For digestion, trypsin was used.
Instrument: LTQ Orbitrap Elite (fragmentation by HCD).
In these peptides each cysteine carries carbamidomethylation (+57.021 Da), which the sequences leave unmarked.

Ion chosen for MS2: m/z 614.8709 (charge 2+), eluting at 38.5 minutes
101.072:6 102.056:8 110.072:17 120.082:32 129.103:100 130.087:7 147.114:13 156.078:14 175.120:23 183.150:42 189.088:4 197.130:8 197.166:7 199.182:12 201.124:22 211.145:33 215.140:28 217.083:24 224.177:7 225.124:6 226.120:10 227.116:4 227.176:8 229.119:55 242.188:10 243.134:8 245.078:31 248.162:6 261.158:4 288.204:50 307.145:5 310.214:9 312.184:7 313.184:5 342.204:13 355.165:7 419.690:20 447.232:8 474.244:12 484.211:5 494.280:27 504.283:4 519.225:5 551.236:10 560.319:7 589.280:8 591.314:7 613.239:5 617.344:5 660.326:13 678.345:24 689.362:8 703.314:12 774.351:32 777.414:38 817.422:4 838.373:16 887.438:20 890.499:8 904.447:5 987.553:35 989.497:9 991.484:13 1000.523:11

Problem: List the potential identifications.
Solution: {"KLPIVSSGGAATK": "99%"}

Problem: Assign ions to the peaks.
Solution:
y1	147.114
y2	248.162
y6	504.283
y7	591.314
y8	678.345
y9	777.414
y10	890.499
y11	987.553
y11^2+	494.280
b2	242.188
y1-18	129.103
y1-17	130.087
b2-18	224.177
Probably mixed in: VEIIANDQGNR, 2+, precursor 614.82. Ions: y1 175.120, b2 229.119, b3 342.204, y4 474.244, y6 703.314, y7 774.351, y8 887.438, y9 1000.523